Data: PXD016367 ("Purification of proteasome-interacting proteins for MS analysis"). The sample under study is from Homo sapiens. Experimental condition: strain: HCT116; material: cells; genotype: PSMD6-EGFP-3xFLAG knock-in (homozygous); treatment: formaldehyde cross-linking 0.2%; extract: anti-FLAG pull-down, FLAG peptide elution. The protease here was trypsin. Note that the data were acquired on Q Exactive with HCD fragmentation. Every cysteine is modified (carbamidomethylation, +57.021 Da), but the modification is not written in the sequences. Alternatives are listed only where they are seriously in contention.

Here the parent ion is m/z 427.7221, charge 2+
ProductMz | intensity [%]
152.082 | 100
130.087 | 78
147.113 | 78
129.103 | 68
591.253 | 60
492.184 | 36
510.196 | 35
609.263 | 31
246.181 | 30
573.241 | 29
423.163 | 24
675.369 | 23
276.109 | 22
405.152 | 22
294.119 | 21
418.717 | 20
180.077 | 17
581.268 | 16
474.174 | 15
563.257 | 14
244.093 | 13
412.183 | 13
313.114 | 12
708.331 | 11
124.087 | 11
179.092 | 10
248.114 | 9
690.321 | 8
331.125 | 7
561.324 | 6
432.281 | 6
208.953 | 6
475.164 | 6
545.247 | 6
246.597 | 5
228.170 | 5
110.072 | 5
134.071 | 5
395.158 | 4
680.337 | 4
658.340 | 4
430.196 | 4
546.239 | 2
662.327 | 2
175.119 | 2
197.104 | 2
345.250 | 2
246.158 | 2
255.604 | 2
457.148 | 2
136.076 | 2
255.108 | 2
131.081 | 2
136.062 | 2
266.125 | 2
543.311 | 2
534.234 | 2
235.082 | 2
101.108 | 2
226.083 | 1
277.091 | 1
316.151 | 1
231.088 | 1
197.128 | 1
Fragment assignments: 147.113 (y1); 246.181 (y2); 345.250 (y3); 432.281 (y4); 561.324 (y5); 675.369 (y6); 180.077 (b1); 294.119 (b2); 423.163 (b3); 510.196 (b4); 255.604 (b4++); 609.263 (b5); 708.331 (b6); 129.103 (y1-H2O); 130.087 (y1-NH3); 228.170 (y2-H2O); 543.311 (y5-H2O); 658.340 (y6-NH3); 276.109 (b2-H2O); 277.091 (b2-NH3); 405.152 (b3-H2O); 492.184 (b4-H2O); 246.597 (b4-H2O++); 591.253 (b5-H2O); 690.321 (b6-H2O); 152.082 (a1); 266.125 (a2); 581.268 (a5); 680.337 (a6); 418.717 (precursor-H2O++); 226.083 (int(NE-H2O)); 244.093 (int(NE)); 313.114 (int(NES-H2O)); 316.151 (int(ESV)); 331.125 (int(NES)); 430.196 (int(NESV)); 101.108 (imm(K)); 110.072 (imm(H))
ID: (ac)-HNESVVK - 0.90
Modifications: acetylation on the N-terminus | Chemical formula: C36H59N11O13 | Monoisotopic mass: 853.4294 Da | Precursor mass error: +0.3 ppm | Matched intensity: 84% | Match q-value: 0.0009 | Protein match: 26S proteasome non-ATPase regulatory subunit 14 (PSMD14, O00487) | Residues: 240-246 | Species: Homo sapiens | Neutral mass: 853.430 Da | Order taken from the database: none